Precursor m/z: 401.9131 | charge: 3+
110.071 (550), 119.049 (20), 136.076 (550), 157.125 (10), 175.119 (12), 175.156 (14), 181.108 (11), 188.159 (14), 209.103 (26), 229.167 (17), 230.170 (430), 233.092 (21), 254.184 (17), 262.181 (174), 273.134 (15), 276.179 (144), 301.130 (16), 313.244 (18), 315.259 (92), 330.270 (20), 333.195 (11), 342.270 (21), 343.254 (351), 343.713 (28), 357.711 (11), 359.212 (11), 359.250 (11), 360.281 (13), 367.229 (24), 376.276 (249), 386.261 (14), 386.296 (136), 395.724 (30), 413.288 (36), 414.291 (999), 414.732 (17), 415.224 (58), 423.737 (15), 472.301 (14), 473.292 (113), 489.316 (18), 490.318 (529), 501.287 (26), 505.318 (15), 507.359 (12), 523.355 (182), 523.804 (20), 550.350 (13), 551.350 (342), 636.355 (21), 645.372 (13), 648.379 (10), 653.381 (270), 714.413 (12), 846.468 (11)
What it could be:
1) (tmt)-AIGWGNK(tmt), favoured
2) (tmt)-IAGWGNK(tmt), outside chance
Two adjacent residues could be the other way round.
Fragment annotation for the leading candidate: whole tag 230.170, internal GWG 301.130, y1-NH3 359.250, y1 376.276, a2 386.296, y5^2 395.724, b2 414.291, y2-NH3 473.292, y2 490.318, b5 714.413

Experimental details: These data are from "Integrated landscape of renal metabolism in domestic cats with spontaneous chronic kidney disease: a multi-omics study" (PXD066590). Material from Felis catus was analysed. The sample: material: kidney medulla. Enzymatic digestion was performed using trypsin. For these measurements the instrument was Orbitrap Fusion Lumos.